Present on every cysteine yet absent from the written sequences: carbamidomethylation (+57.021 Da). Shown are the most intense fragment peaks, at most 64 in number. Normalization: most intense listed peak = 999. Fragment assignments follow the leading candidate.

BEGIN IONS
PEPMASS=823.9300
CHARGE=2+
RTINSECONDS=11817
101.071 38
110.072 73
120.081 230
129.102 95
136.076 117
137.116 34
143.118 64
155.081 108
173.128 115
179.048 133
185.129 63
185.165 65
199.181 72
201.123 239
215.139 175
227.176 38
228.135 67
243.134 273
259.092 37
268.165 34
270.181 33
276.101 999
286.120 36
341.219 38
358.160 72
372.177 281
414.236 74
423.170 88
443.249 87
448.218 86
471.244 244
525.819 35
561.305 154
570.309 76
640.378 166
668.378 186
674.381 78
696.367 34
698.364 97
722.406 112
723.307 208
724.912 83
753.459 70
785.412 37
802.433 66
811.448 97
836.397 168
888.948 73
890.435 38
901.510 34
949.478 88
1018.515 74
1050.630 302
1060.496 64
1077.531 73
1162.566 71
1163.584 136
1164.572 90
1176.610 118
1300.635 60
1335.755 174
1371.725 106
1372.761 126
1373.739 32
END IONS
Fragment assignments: Imm-Q (101.071), Imm-F (120.081), y_1 (179.048), internal IL-CO (199.181), a_2 (215.139), internal IL (227.176), internal VQ (228.135), b_2 (243.134), internal EE (259.092), y_2 (276.101), internal VQI (341.219), internal EEV (358.160), b_3 (372.177), internal LGDK (414.236), y_3 (423.170), a_4 (443.249), internal GDKF (448.218), b_4 (471.244), b_5 (570.309), b_6 (698.364), y_6 (723.307), b_7 (811.448), y_7 (836.397), y_8 (949.478), y_9-NH3 (1060.496), y_9 (1077.531), y_10 (1176.610), b_12 (1371.725)
Candidate sequences:
#1 LEEVVQILGDKFPC, 0.99
Chemical formula: C74H119N17O23S
Precursor mass error: +4.2 ppm
Explained intensity: 56%
Protein: Inosine triphosphate pyrophosphatase (ITPA, Q9BY32)
Location: 20-33
Measured neutral mass: 1645.845 Da
Residues whose order the peaks leave open: L1-E2, G9-K11

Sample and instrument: The material is from Homo sapiens. The sample: material: formalin-fixed paraffin-embedded tumor tissue; clinical group: diffuse large B-cell lymphoma; mixed: patient tumor and super-SILAC cell line standard; extract: tryptic peptides, strong anion exchange fractionation. Fragmentation | HCD.